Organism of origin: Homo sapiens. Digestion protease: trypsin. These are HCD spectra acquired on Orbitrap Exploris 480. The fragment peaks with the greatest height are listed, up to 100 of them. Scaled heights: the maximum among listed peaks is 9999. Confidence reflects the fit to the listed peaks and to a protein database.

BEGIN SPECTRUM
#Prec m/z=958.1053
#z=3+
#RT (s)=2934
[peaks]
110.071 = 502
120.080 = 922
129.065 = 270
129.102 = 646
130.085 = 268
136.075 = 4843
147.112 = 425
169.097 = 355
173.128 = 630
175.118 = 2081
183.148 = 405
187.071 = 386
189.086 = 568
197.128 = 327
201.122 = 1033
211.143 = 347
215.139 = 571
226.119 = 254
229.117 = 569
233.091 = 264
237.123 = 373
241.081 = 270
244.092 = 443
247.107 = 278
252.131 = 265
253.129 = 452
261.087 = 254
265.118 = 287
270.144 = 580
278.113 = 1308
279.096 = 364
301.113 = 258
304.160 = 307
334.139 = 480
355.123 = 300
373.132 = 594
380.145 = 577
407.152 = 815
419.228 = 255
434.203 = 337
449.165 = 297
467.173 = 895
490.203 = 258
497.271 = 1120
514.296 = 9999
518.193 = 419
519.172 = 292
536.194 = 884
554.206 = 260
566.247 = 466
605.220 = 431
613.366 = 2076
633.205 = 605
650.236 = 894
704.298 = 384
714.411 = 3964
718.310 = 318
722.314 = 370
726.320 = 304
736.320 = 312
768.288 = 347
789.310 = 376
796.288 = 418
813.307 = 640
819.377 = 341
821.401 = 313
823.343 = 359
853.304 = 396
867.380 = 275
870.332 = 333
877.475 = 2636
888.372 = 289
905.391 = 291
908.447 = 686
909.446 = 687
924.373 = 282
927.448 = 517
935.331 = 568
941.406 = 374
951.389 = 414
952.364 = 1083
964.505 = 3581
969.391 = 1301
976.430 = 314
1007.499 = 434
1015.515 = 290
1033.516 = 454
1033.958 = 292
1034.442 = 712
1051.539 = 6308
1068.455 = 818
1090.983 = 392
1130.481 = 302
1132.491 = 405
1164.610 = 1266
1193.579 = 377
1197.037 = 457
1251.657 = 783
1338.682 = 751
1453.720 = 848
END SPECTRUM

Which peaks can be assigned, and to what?
136.075 is imm. Y; 173.128 is internal SL-CO; 175.118 is y_1; 183.148 is internal PL-CO; 189.086 is internal ST; 197.128 is internal VP; 201.122 is internal SL; 211.143 is internal PL; 237.123 is internal TY-CO; 244.092 is internal NE; 247.107 is internal TY-H2O; 261.087 is b_2-NH3; 265.118 is internal TY; 278.113 is b_2; 279.096 is internal YD; 304.160 is y_2; 355.123 is internal NEE-H2O; 373.132 is internal NEE; 380.145 is internal TYD; 407.152 is b_3; 419.228 is internal YGVV; 434.203 is internal NYGV; 467.173 is internal STYD; 497.271 is y_4-NH3; 514.296 is y_4; 518.193 is b_4-H2O; 519.172 is b_4-NH3; 536.194 is b_4; 613.366 is y_5; 633.205 is b_5-NH3; 650.236 is b_5; 714.411 is y_6; 813.307 is b_6; 853.304 is b_7-NH3; 870.332 is b_7; 877.475 is y_7; 951.389 is b_8-H2O; 952.364 is b_8-NH3; 964.505 is y_8; 969.391 is b_8; 1033.516 is y_9-H2O; 1051.539 is y_9; 1068.455 is b_9; 1164.610 is y_10; 1251.657 is y_11; 1338.682 is y_12; 1453.720 is y_13

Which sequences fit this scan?
YNEENYGVVSTYDSSLSSYTVPLER
Chance of being right: 99%

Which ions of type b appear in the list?
b2, b3, b4, b5, b6, b7, b8 and b9.

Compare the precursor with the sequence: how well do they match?
By calculation the m/z is 958.1102, which means an error of -5.1 ppm.